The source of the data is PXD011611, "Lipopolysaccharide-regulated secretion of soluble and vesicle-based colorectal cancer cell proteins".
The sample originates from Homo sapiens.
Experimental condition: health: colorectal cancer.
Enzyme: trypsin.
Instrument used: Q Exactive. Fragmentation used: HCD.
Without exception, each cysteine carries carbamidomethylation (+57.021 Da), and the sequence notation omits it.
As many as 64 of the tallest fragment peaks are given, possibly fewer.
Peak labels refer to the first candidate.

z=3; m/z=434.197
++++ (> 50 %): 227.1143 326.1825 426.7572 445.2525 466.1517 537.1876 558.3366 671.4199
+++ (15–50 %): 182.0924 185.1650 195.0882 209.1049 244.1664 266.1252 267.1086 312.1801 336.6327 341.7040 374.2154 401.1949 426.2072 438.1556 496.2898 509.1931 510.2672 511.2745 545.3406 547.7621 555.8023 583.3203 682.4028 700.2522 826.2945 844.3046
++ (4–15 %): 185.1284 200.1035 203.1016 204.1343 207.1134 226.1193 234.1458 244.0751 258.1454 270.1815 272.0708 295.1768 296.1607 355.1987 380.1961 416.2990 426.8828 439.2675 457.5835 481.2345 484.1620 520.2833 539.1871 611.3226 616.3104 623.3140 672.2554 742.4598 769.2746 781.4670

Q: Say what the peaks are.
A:
  227.1143 y2
  326.1825 y3
  439.2675 y4
  496.2898 y5
  583.3203 y6
  484.1620 b4
  209.1049 y2-H2O
  272.0708 b2-H2O
  466.1517 b4-H2O
  537.1876 b5-H2O
  700.2522 b6-H2O
  844.3046 b8-H2O
  258.1454 internal SGI
  266.1252 internal GHA
  270.1815 internal GIV

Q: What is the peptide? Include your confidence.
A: ECGHAYSGIVAH
How sure: 99%
Runners-up: -

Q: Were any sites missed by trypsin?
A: No.

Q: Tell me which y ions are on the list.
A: y2, y3, y4, y5 and y6.

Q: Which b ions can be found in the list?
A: b4.

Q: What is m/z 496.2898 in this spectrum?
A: The ion observed at m/z 496.2898 is y5. It represents the last 5 residues (GIVAH), charge 1+.